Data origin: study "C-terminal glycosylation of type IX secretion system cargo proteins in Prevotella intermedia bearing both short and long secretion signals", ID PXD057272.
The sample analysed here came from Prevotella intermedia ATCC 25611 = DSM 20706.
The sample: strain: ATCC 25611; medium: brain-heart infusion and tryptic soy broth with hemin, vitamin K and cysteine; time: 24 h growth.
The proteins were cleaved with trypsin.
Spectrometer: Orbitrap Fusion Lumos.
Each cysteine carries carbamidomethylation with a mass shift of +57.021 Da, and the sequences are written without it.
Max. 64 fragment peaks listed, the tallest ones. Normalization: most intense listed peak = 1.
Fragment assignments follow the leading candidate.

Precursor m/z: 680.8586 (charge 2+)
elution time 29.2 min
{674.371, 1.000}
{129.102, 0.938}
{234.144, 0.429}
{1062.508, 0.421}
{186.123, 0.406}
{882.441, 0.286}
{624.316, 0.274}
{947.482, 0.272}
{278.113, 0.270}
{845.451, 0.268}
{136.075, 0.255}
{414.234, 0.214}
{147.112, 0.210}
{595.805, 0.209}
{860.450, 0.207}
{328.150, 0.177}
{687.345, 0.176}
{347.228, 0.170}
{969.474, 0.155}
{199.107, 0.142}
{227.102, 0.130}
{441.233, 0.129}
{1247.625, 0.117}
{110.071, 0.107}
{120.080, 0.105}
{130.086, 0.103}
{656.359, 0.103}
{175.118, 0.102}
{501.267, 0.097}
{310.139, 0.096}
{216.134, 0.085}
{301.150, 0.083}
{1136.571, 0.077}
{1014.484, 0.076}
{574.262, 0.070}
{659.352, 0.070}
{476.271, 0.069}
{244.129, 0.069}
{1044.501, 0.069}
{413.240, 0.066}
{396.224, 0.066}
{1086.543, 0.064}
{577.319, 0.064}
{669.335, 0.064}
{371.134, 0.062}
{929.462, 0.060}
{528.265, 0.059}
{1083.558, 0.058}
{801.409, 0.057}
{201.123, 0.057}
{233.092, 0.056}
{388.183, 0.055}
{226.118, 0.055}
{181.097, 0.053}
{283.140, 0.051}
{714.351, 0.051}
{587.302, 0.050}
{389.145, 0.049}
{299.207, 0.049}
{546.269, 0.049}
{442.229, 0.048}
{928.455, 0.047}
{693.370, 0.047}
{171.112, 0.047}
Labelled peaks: {"129.102": "y1-H2O", "130.086": "y1-NH3", "147.112": "y1", "171.112": "b2", "181.097": "PT-H2O internal", "186.123": "GK internal", "199.107": "PT internal", "201.123": "IS internal", "216.134": "y2-H2O", "234.144": "y2", "244.129": "KD internal", "299.207": "b3", "301.150": "GKD internal", "310.139": "PTE-H2O internal", "328.150": "PTE internal", "347.228": "y3", "371.134": "DSW-H2O internal", "388.183": "GKDS internal", "389.145": "DSW internal", "396.224": "b4-H2O", "414.234": "b4", "441.233": "PTEI internal", "476.271": "y4", "501.267": "b5", "528.265": "PTEIS internal", "577.319": "y5", "595.805": "y10++", "624.316": "y11++", "656.359": "y6-H2O", "659.352": "a6", "669.335": "b6-H2O", "674.371": "y6", "687.345": "b6", "860.450": "y7", "947.482": "y8", "1014.484": "b9", "1044.501": "y9-H2O", "1062.508": "y9", "1247.625": "y11"}
Suggested sequence: IGKDSWPTEISK
Confidence: 99%
Other possibilities: -
Elemental formula: C61H97N15O20
Calculated monoisotopic mass: 1359.7034 Da
Precursor mass error: -0.6 ppm
Explained intensity: 73%
Cleavages seen: 11 of 11
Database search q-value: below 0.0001
Order not fixed by the main ion series: none